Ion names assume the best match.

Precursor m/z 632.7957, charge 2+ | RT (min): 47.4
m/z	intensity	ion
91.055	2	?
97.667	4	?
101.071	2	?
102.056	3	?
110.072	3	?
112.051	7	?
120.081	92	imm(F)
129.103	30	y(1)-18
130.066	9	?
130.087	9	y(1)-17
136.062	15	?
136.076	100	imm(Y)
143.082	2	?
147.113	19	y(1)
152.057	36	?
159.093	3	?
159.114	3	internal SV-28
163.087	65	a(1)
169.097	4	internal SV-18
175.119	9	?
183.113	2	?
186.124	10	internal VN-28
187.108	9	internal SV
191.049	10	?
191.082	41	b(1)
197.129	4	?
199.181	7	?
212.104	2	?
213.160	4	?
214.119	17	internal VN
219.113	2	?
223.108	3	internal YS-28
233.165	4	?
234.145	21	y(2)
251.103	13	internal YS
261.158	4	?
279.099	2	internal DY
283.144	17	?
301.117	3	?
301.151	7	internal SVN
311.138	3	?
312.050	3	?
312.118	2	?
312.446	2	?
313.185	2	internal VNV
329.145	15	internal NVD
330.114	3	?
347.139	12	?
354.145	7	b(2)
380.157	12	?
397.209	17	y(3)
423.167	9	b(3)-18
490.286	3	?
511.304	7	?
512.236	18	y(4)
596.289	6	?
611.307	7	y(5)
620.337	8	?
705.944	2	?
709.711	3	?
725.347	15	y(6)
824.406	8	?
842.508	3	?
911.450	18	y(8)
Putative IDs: {"[Carbamyl]-FYSVNVDYSK": 0.99}
Mods: carbamylation on the N-terminus | Elemental formula: C58H81N13O19 | Calculated monoisotopic mass: 1263.5772 Da | Share of listed intensity explained: 71% | Taxon: Homo sapiens | Measured neutral mass: 1263.577 Da | Order taken from the database: S3-V4

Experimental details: The sample was obtained from Homo sapiens. The sample: material: lung tissue; clinical group: lung squamous cell carcinoma tumor; method: label-free LC-MS/MS, Q Exactive, basic reversed-phase fractionation; fraction: bRPLC fraction 05. The digestion used trypsin. Precursor fragmentation: HCD.